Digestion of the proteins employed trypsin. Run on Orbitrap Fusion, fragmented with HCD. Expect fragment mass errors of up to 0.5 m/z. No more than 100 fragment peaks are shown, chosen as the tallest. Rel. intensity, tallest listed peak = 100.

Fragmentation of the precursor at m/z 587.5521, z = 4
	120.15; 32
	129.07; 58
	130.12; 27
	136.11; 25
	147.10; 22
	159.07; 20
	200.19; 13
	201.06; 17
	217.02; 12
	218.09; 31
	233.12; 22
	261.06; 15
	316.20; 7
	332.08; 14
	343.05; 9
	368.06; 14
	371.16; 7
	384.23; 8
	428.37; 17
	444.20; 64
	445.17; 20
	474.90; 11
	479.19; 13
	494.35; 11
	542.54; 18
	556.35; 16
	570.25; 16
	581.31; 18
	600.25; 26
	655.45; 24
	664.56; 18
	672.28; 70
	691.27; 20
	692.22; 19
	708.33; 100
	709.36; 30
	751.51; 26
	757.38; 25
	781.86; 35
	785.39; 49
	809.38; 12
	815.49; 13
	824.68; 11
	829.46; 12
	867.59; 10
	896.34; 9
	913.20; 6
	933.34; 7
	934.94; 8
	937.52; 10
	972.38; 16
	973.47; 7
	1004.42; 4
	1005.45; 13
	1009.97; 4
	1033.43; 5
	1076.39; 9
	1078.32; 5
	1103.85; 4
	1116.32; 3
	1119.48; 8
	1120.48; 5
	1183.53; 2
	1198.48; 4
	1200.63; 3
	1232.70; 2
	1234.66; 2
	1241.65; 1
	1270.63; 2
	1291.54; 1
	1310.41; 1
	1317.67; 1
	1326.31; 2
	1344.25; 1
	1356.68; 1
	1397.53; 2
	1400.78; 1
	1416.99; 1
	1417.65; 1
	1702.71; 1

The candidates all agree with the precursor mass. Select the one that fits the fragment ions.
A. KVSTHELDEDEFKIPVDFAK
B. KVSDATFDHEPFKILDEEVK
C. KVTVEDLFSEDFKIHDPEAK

C

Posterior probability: 0.99
What each peak is: 147.10 [y1+], 218.09 [y2+], 444.20 [y4+], 809.38 [y7+], 937.52 [y8+], 600.25 [y10++], 708.33 [y12++], 781.86 [y13++], 896.34 [y15++], 1009.97 [y17++], 428.37 [b4+], 672.28 [b6+], 785.39 [b7+], 129.07 [y1-H2O+], 201.06 [y2-NH3+], 829.46 [y14-H2O++], 757.38 [a7+], 200.19 [a2+ or y2-H2O+], 120.15 [imm F], 445.17 [y4+ 13C]